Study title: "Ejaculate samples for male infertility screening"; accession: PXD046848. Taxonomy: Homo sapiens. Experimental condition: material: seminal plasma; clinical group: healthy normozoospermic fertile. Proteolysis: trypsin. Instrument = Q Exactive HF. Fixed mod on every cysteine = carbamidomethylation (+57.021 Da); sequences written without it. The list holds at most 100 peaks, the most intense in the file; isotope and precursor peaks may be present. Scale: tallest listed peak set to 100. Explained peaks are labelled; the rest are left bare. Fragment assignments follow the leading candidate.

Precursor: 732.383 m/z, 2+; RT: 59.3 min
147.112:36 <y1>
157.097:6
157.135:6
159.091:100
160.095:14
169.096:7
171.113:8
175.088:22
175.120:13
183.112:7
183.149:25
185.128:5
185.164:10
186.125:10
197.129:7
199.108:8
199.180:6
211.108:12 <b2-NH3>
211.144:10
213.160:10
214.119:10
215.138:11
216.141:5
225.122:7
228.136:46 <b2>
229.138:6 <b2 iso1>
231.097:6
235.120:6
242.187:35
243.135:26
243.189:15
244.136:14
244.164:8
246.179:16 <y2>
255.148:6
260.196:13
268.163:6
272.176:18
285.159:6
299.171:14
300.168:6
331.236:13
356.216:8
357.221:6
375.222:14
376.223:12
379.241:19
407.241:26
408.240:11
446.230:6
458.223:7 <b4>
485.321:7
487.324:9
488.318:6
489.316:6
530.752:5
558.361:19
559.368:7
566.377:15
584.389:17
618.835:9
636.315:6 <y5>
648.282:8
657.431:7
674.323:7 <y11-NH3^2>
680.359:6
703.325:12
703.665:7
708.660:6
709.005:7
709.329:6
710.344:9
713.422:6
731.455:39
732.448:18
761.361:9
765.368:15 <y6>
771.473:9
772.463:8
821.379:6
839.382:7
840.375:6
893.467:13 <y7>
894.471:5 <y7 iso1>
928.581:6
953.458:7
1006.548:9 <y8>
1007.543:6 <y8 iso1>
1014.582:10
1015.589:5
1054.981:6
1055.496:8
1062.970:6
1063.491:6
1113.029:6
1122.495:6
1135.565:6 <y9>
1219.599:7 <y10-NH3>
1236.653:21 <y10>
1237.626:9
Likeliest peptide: VQTELKECMVVK (secure, 99%)
PTMs: only the fixed ones
Molecular formula: C62H110N16O20S2
Bond coverage: 8 of 11
Taxon: Homo sapiens
Precursor neutral mass: 1462.751 Da
Cleavage: one end was not made by the enzyme